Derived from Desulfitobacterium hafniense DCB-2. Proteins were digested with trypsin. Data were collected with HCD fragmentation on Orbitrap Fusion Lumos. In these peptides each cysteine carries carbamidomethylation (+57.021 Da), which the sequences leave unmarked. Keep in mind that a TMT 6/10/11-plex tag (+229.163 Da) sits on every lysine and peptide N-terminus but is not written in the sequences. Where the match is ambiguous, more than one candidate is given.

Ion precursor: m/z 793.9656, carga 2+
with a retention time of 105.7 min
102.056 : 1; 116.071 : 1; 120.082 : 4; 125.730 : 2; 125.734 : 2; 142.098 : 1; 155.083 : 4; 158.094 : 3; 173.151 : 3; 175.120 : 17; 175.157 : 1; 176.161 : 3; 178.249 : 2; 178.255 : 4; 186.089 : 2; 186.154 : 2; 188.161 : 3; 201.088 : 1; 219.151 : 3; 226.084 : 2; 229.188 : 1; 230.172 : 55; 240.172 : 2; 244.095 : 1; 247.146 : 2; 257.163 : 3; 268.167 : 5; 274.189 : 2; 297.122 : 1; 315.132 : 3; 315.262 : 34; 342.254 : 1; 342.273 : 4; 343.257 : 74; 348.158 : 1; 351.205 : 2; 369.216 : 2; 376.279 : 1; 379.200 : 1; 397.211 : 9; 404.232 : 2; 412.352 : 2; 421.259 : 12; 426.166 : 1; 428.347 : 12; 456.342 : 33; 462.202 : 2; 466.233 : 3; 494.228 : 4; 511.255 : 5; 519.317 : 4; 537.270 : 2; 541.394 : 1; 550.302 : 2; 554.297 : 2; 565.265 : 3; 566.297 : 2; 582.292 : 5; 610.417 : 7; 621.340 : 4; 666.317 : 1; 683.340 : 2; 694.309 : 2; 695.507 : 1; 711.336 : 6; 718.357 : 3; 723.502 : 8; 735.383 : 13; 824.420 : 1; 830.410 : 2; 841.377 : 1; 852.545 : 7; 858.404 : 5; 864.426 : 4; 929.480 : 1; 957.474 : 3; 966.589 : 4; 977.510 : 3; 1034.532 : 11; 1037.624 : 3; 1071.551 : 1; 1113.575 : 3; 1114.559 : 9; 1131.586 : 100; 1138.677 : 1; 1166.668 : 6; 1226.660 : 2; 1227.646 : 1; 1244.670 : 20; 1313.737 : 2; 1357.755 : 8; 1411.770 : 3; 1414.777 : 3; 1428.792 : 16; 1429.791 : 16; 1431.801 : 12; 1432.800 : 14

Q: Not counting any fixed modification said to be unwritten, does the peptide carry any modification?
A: No, there is none to report.

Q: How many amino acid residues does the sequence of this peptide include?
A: 12 residues long.

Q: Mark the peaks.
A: y1 = 175.120; y2 = 274.189; y3 = 421.259; y4 = 550.302; y5 = 621.340; y6 = 735.383; y7 = 864.426; y8 = 977.510; y9 = 1034.532; y10 = 1131.586; y10++ = 566.297; y11 = 1244.670; b1 = 343.257; b2 = 456.342; b4 = 610.417; b5 = 723.502; b6 = 852.545; b7 = 966.589; b8 = 1037.624; b9 = 1166.668; b10 = 1313.737; y1-NH3 = 158.094; y2-NH3 = 257.163; y3-NH3 = 404.232; y6-NH3 = 718.357; y10-H2O = 1113.575; y10-NH3 = 1114.559; y11-H2O = 1226.660; y11-NH3 = 1227.646; a1 = 315.262; a2 = 428.347; a5 = 695.507; a9 = 1138.677; internal PG = 155.083; internal NA = 186.089; internal AE = 201.088; internal FV-CO = 219.151; internal EN-H2O = 226.084; internal EN = 244.095; internal FV = 247.146; internal IPG = 268.167; internal ENA-H2O = 297.122; internal ENA = 315.132; internal AEF = 348.158; internal PGLE = 397.211; internal NAEF = 462.202; internal PGLEN = 511.255; internal PGLENA = 582.292; immonium E = 102.056; immonium F = 120.082; intact tag = 230.172

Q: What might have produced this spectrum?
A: LIPGLENAEFVR, firm, 99%